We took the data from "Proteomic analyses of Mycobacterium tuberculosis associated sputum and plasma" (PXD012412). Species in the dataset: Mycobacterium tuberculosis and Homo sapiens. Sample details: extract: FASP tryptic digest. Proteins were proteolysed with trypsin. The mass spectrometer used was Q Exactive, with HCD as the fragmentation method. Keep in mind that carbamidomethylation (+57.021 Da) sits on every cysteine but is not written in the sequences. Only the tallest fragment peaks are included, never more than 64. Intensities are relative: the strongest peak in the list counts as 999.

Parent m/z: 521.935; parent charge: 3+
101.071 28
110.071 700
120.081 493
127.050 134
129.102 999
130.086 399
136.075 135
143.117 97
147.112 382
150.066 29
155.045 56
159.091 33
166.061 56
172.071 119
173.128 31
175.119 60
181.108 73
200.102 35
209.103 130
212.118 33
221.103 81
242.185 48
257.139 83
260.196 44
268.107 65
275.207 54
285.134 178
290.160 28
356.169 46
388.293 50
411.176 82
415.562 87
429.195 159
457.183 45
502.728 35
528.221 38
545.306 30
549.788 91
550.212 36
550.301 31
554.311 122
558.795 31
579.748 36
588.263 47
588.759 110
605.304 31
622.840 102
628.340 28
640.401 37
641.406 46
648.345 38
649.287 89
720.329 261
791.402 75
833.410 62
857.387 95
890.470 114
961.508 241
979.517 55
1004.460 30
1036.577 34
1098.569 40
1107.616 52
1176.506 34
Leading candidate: GN[Deamidated]FHAVYRDDLKK [likely]
Observed mass: 1562.783 Da
Explained peaks: [(147.112, "y1"), (275.207, "y2"), (388.293, "y3"), (1036.577, "y8"), (1107.616, "y9"), (554.311, "y9++"), (622.840, "y10++"), (415.562, "y10+++"), (457.183, "b4"), (528.221, "b5"), (1176.506, "b10"), (588.759, "b10++"), (129.102, "y1-H2O"), (130.086, "y1-NH3"), (545.306, "y9-H2O++"), (155.045, "b2-H2O"), (579.748, "b10-H2O++"), (181.108, "int(HA-CO)"), (209.103, "int(HA)"), (242.185, "int(LK)"), (257.139, "int(FH-CO)"), (285.134, "int(FH)"), (356.169, "int(FHA)"), (110.071, "immonium H"), (120.081, "immonium F"), (136.075, "immonium Y")]